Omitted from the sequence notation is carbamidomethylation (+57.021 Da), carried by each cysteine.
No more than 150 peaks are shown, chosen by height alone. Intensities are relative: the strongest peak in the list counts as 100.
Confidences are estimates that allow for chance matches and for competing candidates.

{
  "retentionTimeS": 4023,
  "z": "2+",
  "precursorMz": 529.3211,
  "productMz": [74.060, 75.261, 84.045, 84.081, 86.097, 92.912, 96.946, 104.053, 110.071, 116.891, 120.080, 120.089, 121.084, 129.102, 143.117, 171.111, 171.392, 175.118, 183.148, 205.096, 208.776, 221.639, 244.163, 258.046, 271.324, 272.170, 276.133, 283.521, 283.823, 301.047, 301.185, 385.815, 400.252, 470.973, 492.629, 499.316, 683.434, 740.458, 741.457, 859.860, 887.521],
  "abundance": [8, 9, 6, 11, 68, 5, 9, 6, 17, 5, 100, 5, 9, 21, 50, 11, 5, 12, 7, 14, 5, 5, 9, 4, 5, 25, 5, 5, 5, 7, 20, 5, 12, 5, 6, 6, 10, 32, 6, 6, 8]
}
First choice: GLFGAIVVGPK
Conf.: 0.99
Not ruled out: none found
Modified residues: none
Formula: C51H84N12O12
Calculated mass: 1056.6332 Da
Explained intensity: 69%
Cleavages seen: 7 of 10
Protein: Plastocyanin-like domain-containing protein (NITMOv2_3660, A0A0K2GHG0)
Protein's organism: Nitrospira moscoviensis
Measured neutral mass: 1056.628 Da
Specificity: one end was not made by the enzyme
Residues whose order the peaks leave open: G1-L2, A5-I6, P10-K11
Interpreted peaks: [(84.081, "K-NH3 immonium"), (86.097, "L/I immonium"), (120.080, "F immonium"), (121.084, "F immonium 13C"), (129.102, "y1-H2O"), (143.117, "a2"), (171.111, "b2"), (205.096, "internal-FG"), (244.163, "y2"), (276.133, "internal-FGA"), (301.185, "y3"), (400.252, "y4"), (499.316, "y5"), (683.434, "y7"), (740.458, "y8"), (741.457, "y8 13C"), (887.521, "y9")]

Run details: The specimen is from Nitrospira moscoviensis. Protease for the digest: trypsin. Data were collected on Q Exactive.